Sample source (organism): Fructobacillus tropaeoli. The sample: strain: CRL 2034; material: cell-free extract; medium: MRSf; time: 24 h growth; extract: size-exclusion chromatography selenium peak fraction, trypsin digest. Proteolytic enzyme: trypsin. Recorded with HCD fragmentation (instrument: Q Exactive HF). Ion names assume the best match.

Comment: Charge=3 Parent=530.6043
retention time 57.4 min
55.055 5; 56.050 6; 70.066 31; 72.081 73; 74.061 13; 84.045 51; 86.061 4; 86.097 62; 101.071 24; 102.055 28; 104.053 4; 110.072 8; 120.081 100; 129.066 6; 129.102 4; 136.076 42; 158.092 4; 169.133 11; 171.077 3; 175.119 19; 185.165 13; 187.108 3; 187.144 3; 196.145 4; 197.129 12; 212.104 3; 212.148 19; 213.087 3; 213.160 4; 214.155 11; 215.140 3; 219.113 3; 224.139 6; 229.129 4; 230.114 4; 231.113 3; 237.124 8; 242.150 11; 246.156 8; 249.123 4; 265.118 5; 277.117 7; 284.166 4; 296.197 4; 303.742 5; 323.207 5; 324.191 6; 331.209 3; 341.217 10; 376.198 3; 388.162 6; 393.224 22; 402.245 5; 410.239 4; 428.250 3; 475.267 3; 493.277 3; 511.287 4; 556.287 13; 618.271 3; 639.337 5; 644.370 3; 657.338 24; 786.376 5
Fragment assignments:
y1 +R	175.119
y2 +A	246.156
y3 +F	393.224
y4 +Y	556.287
y5 +T	657.338
y6 +E	786.376
b2 +QL	242.150
b3 +V	341.217
b4 +S	428.250
y1-NH3	158.092
y2-NH3	229.129
y3-NH3	376.198
b2-H2O	224.139
b3-H2O	323.207
b3-NH3	324.191
b4-H2O	410.239
b5-H2O	511.287
a1	101.071
a2	214.155
internal-LV-CO	185.165
internal-VS	187.108
internal-TQ-H2O	212.104
internal-LV	213.160
internal-FA	219.113
internal-TQ	230.114
internal-TY-CO	237.124
internal-FE-CO	249.123
internal-TY	265.118
internal-FE	277.117
immonium V	72.081
immonium T	74.061
immonium E-H2O	84.045
immonium L/I	86.097
immonium E	102.055
immonium F	120.081
immonium Y	136.076
Interpretation: QLVSTQFETYFAR
Estimated probability: 0.99
Mods: none | Elemental formula: C73H108N18O22 | Monoisotopic mass: 1588.7886 Da | Share of listed intensity explained: 78%